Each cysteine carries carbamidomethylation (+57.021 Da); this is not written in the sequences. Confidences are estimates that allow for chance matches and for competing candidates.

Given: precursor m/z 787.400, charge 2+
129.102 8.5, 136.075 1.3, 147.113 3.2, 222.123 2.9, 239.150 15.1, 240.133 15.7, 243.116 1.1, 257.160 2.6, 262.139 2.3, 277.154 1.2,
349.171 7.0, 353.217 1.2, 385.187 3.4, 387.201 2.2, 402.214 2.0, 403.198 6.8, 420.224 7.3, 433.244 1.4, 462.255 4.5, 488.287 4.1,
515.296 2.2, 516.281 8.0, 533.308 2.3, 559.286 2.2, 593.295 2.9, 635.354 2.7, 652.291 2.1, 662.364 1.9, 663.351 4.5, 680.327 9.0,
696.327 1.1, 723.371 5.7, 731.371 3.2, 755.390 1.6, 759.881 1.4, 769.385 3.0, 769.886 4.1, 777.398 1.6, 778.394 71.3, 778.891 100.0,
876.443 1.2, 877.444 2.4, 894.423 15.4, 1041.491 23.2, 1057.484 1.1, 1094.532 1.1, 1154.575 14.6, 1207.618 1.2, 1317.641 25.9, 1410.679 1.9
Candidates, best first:
- QKYLFDVSMLSDK (very strong)
Modified residues: none; Elemental formula: C71H112N16O22S; Calculated monoisotopic mass: 1572.7858 Da; Share of listed intensity explained: 90%; Cleavages seen: 11 of 12
Annotated peaks: 129.102 is y1-H2O; 136.075 is imm. Y; 147.113 is y1; 239.150 is b2-H2O; 240.133 is b2-NH3; 257.160 is b2; 262.139 is y2; 277.154 is internal-YL; 349.171 is y3; 402.214 is b3-H2O; 403.198 is b3-NH3; 420.224 is b3; 462.255 is y4; 515.296 is b4-H2O; 516.281 is b4-NH3; 533.308 is b4; 593.295 is y5; 662.364 is b5-H2O; 663.351 is b5-NH3; 680.327 is y6; 723.371 is y12 2+; 777.398 is b6-H2O; 778.394 is precursor-H2O 2+; 778.891 is precursor-NH3 2+; 877.444 is b7-NH3; 894.423 is y8; 1041.491 is y9; 1094.532 is b9-H2O; 1154.575 is y10; 1207.618 is b10-H2O; 1317.641 is y11

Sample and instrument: Sample conditions: run type: standard. Which fragmentation method? HCD. Origin: chemical peptide synthesis.